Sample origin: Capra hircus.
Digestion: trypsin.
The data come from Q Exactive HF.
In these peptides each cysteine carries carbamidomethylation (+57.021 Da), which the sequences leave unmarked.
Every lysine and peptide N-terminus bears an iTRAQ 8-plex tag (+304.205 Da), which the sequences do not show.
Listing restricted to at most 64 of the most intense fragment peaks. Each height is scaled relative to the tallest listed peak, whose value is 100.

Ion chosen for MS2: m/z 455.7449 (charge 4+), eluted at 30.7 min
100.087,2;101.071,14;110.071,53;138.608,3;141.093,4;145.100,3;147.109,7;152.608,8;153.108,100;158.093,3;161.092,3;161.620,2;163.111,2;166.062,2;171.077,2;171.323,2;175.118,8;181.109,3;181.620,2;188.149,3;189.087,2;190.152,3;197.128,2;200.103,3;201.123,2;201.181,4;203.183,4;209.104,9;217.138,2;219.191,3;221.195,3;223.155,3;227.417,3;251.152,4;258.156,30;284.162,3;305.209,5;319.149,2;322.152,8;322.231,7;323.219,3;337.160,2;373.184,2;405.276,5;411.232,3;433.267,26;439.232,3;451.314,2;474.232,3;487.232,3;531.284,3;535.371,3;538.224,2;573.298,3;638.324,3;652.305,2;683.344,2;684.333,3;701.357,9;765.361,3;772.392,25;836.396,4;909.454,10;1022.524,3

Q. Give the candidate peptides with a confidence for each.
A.
  QISTLHAQVTDM(+15.99)R: high, 99%

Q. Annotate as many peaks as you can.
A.
101.071	Q immonium
110.071	H immonium
158.093	y1-NH3
175.118	y1
258.156	y2-CH4SO
305.209	whole tag
319.149	y5++
322.152	y2
337.160	HAQ internal
405.276	a1
433.267	b1
487.232	y8++
538.224	y4
573.298	y5-CH4SO
701.357	y6-CH4SO
765.361	y6
772.392	y7-CH4SO
836.396	y7
909.454	y8-CH4SO

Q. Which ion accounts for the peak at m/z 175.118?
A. The m/z 175.118 peak is y1, meaning the last residue (R), charge 1+.

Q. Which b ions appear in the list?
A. b1.